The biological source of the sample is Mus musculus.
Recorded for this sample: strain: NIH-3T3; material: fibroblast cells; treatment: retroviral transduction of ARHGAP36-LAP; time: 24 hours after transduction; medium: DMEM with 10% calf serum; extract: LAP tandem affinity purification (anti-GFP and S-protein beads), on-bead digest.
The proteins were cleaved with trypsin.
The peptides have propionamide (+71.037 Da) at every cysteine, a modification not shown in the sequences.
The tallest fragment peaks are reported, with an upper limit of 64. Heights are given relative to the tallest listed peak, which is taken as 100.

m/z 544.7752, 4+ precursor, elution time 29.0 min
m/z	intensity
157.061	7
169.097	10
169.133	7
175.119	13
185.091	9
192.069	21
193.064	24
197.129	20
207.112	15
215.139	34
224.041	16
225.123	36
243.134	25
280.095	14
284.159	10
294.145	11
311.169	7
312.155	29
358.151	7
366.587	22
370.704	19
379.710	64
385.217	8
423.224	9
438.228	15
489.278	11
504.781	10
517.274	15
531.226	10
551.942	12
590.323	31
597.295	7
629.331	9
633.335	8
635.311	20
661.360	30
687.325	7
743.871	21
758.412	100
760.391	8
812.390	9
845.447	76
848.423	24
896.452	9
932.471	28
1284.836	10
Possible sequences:
1. VERPDSQTNKPPHPSLLSC [0.90]
Mods: only the fixed ones
Elemental formula: C92H150N28O31S
Monoisotopic mass: 2175.0743 Da
Share of listed intensity explained: 10%
Source protein: ATPase family AAA domain-containing protein 3A (Atad3a, Q925I1)
Protein positions: 573-591
Taxon: Mus musculus
Residues whose order the peaks leave open: V1-R3, P4-D5, S6-Q7, T8-H13, P14-L17
Marked peaks:
157.061	7	?
169.097	10	?
169.133	7	?
175.119	13	?
185.091	9	?
192.069	21	?
193.064	24	y1
197.129	20	?
207.112	15	?
215.139	34	?
224.041	16	?
225.123	36	?
243.134	25	?
280.095	14	y2
284.159	10	?
294.145	11	?
311.169	7	?
312.155	29	?
358.151	7	?
366.587	22	?
370.704	19	?
379.710	64	?
385.217	8	b3
423.224	9	?
438.228	15	?
489.278	11	?
504.781	10	?
517.274	15	?
531.226	10	?
551.942	12	?
590.323	31	?
597.295	7	b5
629.331	9	?
633.335	8	?
635.311	20	?
661.360	30	?
687.325	7	?
743.871	21	b13 2+
758.412	100	?
760.391	8	?
812.390	9	b7
845.447	76	?
848.423	24	?
896.452	9	y16 2+
932.471	28	?
1284.836	10	?